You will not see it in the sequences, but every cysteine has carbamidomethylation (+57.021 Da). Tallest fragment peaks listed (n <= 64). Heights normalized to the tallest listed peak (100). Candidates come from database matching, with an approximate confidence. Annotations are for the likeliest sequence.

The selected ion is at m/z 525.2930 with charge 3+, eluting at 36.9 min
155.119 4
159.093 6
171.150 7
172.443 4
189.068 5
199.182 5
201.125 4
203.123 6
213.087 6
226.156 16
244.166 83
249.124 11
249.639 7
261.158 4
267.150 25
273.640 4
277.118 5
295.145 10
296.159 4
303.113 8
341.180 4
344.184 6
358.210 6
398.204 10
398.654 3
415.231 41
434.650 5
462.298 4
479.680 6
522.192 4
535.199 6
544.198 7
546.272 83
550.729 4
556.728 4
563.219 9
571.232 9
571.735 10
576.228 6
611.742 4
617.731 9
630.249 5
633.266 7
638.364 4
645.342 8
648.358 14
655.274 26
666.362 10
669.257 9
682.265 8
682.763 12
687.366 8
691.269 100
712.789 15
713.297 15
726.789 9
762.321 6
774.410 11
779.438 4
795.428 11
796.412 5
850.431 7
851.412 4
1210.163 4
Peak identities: 462.298 y4, 648.358 y6, 795.428 y7, 666.362 b5, 638.364 a5
Plausible peptides:
#1 KNYIFIFGEITTK, very likely
PTMs: none
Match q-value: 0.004
Stretches of unproven order: K1-F5, G8-E9, I10-K13

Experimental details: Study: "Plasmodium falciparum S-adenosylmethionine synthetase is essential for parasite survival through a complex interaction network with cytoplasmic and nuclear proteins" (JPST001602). Conditions of this sample: organism: Plasmodium falciparum; strain: NF54; extract: streptavidin pull-down of biotinylated proteins; method: nanoLC-MS/MS Orbitrap Exploris 480 DDA positive mode. Proteins were cut into peptides with trypsin. Peptide fragmentation: HCD.